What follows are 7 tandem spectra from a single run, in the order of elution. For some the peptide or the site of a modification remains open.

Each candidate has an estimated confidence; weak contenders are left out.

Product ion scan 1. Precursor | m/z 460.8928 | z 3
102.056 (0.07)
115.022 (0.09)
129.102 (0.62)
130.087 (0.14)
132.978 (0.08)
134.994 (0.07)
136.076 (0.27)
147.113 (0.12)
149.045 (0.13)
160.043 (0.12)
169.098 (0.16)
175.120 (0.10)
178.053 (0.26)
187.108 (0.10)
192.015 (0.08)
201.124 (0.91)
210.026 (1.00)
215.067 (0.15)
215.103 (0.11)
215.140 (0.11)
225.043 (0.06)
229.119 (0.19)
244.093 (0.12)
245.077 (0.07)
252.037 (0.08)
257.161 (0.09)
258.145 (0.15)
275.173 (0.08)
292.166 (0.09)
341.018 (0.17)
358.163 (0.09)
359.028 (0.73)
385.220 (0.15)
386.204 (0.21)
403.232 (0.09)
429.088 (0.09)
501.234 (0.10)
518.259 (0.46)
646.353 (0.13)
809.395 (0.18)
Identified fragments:
147.113	y1 +K
275.173	y2 +Q
403.232	y3 +Q
518.259	y4 +N[Deamidated]
646.353	y5 +K
215.103	b2 +VD
129.102	y1-H2O
130.087	y1-NH3
257.161	y2-H2O
258.145	y2-NH3
385.220	y3-H2O
386.204	y3-NH3
501.234	y4-NH3
187.108	a2
358.163	internal-DLE
102.056	E immonium
136.076	Y immonium
Suggested sequence: VDLEDYKN[Deamidated]QQK
Confidence in the match: 98%
Elemental formula: C59H93N15O23
Matched intensity: 37%

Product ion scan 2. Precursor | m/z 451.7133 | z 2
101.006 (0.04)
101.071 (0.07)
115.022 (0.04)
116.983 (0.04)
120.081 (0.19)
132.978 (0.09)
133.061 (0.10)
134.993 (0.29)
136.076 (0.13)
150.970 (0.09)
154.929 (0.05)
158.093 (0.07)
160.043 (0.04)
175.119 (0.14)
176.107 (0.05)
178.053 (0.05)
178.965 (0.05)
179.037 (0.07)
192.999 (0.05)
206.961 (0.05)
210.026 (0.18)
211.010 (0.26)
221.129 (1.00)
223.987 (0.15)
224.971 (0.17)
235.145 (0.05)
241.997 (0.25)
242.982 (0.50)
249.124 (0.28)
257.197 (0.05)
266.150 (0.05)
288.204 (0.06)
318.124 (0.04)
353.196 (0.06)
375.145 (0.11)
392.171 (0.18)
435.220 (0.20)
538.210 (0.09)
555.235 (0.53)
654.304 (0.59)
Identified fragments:
175.119	y1 +R
392.171	y4 +GGC
555.235	y5 +Y
654.304	y6 +V
249.124	b2 +TF
158.093	y1-NH3
318.124	y3-NH3
375.145	y4-NH3
538.210	y5-NH3
221.129	a2
120.081	F immonium
136.076	Y immonium
Suggested sequence: TFVYGGCR
Confidence in the match: 85%
Other contenders: anything else (confidence 15%)

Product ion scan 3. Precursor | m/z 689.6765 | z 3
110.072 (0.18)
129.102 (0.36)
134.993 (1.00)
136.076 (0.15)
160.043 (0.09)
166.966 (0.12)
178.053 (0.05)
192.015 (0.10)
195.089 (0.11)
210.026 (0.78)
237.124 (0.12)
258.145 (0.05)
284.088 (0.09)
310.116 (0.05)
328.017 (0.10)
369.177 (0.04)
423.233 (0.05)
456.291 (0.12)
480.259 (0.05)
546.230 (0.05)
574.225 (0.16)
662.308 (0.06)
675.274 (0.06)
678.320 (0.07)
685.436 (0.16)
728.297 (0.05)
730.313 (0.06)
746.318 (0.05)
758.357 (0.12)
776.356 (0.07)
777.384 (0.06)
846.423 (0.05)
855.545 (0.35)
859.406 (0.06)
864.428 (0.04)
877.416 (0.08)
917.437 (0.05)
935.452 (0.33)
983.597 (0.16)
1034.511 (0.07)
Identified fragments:
776.356	y7
877.416	y8 +T
678.320	b6
777.384	b7 +V
864.428	b8 +S
935.452	b9 +A
1034.511	b10 +V
423.233	y4-H2O
480.259	y5-H2O
758.357	y7-H2O
859.406	y8-H2O
846.423	b8-H2O
917.437	b9-H2O
258.145	internal-VSA
310.116	internal-DGH
110.072	H immonium
136.076	Y immonium
Suggested sequence: KYSQGNVSAVGVTYDGHTAL
Confidence in the match: 90%
Elemental formula: C90H139N25O31
Matched intensity: 26%

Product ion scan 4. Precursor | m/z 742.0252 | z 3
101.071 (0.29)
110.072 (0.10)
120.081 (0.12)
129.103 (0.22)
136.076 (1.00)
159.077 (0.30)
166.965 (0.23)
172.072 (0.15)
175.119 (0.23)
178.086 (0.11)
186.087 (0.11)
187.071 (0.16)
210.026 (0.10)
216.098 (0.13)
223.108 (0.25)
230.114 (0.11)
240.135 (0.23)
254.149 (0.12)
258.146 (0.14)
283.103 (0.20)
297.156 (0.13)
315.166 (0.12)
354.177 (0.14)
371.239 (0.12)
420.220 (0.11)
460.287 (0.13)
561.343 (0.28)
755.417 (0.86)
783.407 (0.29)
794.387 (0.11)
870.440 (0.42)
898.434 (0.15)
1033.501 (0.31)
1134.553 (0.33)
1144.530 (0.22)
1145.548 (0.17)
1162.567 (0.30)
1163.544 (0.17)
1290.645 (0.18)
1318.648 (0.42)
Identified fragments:
175.119	y1 +R
460.287	y4 +ALT
561.343	y5 +T
755.417	y7 +GH
870.440	y8 +D
1033.501	y9 +Y
1134.553	y10 +T
1290.645	y12 +GV
371.239	y3-H2O
159.077	internal-SA
172.072	internal-GN
186.087	internal-QG
216.098	internal-SQ
240.135	internal-VSA-H2O
258.146	internal-VSA
315.166	internal-SAVG
101.071	Q immonium
110.072	H immonium
136.076	Y immonium
Suggested sequence: [Formyl]-YSQGNVSAVGVTYDGHTALTR
Confidence in the match: 15%
Other contenders: YSQGNVS[Formyl]AVGVTYDGHTALTR (confidence 10%); YS[Formyl]QGNVSAVGVTYDGHTALTR (confidence 10%); anything else (confidence 65%)
The site of the modification is ambiguous.

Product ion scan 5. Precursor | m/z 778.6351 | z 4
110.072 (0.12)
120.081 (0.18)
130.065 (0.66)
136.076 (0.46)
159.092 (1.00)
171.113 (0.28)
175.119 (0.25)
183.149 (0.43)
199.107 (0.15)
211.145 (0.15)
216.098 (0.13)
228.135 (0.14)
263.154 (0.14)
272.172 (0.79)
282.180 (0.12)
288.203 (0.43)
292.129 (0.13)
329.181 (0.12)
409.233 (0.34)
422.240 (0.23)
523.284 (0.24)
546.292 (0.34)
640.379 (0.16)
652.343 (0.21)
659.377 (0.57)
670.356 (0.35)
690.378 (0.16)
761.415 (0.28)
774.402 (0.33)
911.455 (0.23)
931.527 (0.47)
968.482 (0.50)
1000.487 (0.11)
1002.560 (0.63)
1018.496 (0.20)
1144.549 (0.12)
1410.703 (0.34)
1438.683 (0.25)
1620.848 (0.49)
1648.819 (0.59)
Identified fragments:
175.119	y1 +R
272.172	y2 +P
409.233	y3 +H
546.292	y4 +H
659.377	y5 +I
774.402	y6 +D
911.455	y7 +H
968.482	y8 +G
1410.703	y13
1620.848	y15 +PI
199.107	b2 +TP
523.284	b6
670.356	b7 +F
1018.496	b10 +YQG
652.343	b7-H2O
1000.487	b10-H2O
171.113	a2
183.149	internal-PI-CO
211.145	internal-PI
228.135	internal-AGV
282.180	internal-PIA
292.129	internal-YQ
422.240	internal-PPAGV
110.072	H immonium
120.081	F immonium
136.076	Y immonium
159.092	W immonium
Suggested sequence: TPPAGVFYQGWS[Formyl]ATPIANGSLGHDIHHPR
Confidence in the match: 35%
Other contenders: TPPAGVFYQGWSAT[Formyl]PIANGSLGHDIHHPR (confidence 25%); TPPAGVFYQGWSATPIANGS[Formyl]LGHDIHHPR (confidence 25%); anything else (confidence 15%)
The site of the modification is ambiguous.

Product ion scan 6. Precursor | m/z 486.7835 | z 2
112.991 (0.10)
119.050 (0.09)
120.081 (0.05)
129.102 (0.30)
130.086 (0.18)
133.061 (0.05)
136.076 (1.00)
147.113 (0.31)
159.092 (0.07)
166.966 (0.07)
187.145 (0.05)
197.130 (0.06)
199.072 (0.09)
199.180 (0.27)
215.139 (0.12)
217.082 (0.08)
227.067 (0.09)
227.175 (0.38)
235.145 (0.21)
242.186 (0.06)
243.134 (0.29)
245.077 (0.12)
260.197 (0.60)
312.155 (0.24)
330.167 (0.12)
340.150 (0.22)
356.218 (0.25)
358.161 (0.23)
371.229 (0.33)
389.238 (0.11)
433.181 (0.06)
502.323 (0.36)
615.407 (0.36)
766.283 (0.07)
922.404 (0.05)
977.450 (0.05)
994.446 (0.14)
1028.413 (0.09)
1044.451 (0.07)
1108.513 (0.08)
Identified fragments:
147.113	y1 +K
260.197	y2 +L
389.238	y3 +E
502.323	y4 +L
615.407	y5 +L
245.077	b2 +[Formyl]-DT
358.161	b3 +L
129.102	y1-H2O
130.086	y1-NH3
242.186	y2-H2O
371.229	y3-H2O
227.067	b2-H2O
340.150	b3-H2O
217.082	a2
330.167	a3
187.145	internal-TL-CO
197.130	internal-TL-H2O
199.180	internal-LL-CO
215.139	internal-TL
227.175	internal-LL
243.134	internal-LE
356.218	internal-LLE
Suggested sequence: [Formyl]-DTLLLELK
Confidence in the match: 60%
Other contenders: DT[Formyl]LLLELK (confidence 30%)
The site of the modification is ambiguous.

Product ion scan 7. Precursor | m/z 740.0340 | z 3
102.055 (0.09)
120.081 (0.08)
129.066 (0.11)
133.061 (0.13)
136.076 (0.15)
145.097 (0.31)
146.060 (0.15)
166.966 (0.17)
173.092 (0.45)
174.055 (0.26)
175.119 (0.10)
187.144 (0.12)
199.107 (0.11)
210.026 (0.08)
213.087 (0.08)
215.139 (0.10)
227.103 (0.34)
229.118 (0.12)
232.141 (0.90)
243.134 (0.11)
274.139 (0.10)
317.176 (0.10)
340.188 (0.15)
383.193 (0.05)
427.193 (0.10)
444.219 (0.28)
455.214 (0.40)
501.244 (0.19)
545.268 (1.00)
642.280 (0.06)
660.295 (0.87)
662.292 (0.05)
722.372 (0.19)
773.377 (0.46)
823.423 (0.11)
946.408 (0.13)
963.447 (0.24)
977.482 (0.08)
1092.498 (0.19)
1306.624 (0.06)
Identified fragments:
175.119	y1 +R
232.141	y2 +G
444.219	y4 +PD
545.268	y5 +T
660.295	y6 +D
773.377	y7 +I
963.447	y8 +W[Trp->Kynurenin]
1092.498	y9 +E
1306.624	y11 +TL
173.092	b2 +TA
274.139	b3 +T
427.193	y4-NH3
642.280	y6-H2O
823.423	b8-H2O
145.097	a2
187.144	internal-TL-CO
199.107	internal-TP
213.087	internal-PD
215.139	internal-TL
227.103	internal-PE
229.118	internal-ID
243.134	internal-EI
340.188	internal-PEI
455.214	internal-PEID
102.055	E immonium
Suggested sequence: TATPEIDLATLEW[Trp->Kynurenin]IDTPDGR
Confidence in the match: 90%
Elemental formula: C96H152N24O36
Matched intensity: 78%

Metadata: For digestion, trypsin was used. Instrument used: Q Exactive HF.